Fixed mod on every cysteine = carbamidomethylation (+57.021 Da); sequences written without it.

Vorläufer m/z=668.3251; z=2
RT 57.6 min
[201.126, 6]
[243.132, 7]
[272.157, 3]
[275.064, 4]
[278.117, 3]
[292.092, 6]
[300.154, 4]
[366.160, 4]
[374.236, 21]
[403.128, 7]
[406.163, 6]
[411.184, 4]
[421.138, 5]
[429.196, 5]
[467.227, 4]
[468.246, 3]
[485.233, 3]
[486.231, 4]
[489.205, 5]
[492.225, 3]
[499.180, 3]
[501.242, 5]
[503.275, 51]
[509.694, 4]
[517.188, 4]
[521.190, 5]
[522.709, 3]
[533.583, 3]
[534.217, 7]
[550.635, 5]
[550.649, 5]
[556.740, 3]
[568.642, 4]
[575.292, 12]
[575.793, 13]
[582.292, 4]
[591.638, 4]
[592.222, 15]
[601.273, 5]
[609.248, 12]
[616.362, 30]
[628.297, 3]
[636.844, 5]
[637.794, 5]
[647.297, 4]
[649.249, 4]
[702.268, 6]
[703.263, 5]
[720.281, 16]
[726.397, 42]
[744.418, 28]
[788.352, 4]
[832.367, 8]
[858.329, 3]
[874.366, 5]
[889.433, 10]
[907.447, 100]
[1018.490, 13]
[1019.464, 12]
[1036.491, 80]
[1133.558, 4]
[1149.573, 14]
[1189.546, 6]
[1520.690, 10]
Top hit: ADLEM[+31.9898]QIENLK
ID confidence: probable
Chemical formula: C55H94N14O22S
Monoisotopic mass: 1334.6388 Da
Precursor error: -2.3 ppm
Explained intensity: 71%
Backbone bonds with an ion: 8 of 10
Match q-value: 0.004
Neutral mass: 1334.636 Da
Fragment assignments: int. LE (243.132), a3 (272.157), int. M[+31.9898]Q (292.092), b3 (300.154), y3 (374.236), int. EM[+31.9898]Q-H2O (403.128), int. LEM[+31.9898] (406.163), b4-H2O (411.184), int. EM[+31.9898]Q (421.138), b4 (429.196), int. QIEN (485.233), y4 (503.275), int. DLEM[+31.9898] (521.190), int. LEM[+31.9898]Q (534.217), y9²⁺ (575.292), y9²⁺+i (575.793), b5 (592.222), y5 (616.362), b6-H2O (702.268), b6-NH3 (703.263), b6 (720.281), y6 (744.418), y7-H2O (889.433), y7 (907.447), y8-H2O (1018.490), y8-NH3 (1019.464), y8 (1036.491), y9 (1149.573), b10 (1189.546)

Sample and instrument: Organism of origin: Bos taurus. Digest: trypsin. Run on timsTOF Pro.